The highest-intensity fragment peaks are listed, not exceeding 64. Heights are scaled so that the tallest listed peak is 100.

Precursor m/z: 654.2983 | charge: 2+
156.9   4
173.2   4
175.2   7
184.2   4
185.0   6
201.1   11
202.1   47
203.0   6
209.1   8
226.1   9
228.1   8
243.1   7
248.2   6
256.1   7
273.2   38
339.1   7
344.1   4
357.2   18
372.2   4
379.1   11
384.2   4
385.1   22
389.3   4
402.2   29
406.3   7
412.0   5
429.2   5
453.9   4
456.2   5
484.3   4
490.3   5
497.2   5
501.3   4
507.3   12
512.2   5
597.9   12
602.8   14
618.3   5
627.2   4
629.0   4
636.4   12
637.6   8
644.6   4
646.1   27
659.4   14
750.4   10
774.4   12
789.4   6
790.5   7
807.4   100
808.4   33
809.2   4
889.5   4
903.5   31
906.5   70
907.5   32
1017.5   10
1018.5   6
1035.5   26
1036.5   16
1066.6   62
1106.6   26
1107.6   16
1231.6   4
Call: SNAEVGNEQMTK
Assignment confidence: high
PTMs: none
Elemental formula: C51H86N16O22S
Theoretical neutral mass: 1306.5823 Da
Error: -0.2 ppm
Bonds covered: 9 of 11
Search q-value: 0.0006
Ion assignments: 184.2 [b2-H2O], 185.0 [b2-NH3], 202.1 [b2], 248.2 [y2], 256.1 [b3-NH3], 273.2 [b3], 379.1 [y3], 384.2 [b4-H2O], 385.1 [b4-NH3], 402.2 [b4], 453.9 [y8++], 484.3 [b5-NH3], 490.3 [y4-NH3], 501.3 [b5], 507.3 [y4], 618.3 [y5-H2O], 636.4 [y5], 750.4 [y6], 789.4 [y7-H2O], 790.5 [y7-NH3], 807.4 [y7], 808.4 [y7 isotope], 889.5 [y8-NH3], 906.5 [y8], 907.5 [y8 isotope], 1017.5 [y9-H2O], 1035.5 [y9], 1036.5 [y9 isotope], 1106.6 [y10], 1107.6 [y10 isotope]

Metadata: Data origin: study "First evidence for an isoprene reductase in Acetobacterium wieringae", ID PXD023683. Conditions of this sample: organism: enrichment culture (Acetobacterium wieringae and Comamonas sp.); material: cells; medium: H2/bicarbonate minimal medium; treatment: isoprene; time: 10 days. The proteins underwent trypsin digestion. Tandem mass spectra were obtained on Orbitrap Fusion Lumos by means of HCD fragmentation. Expect fragment mass errors of up to 0.5 m/z.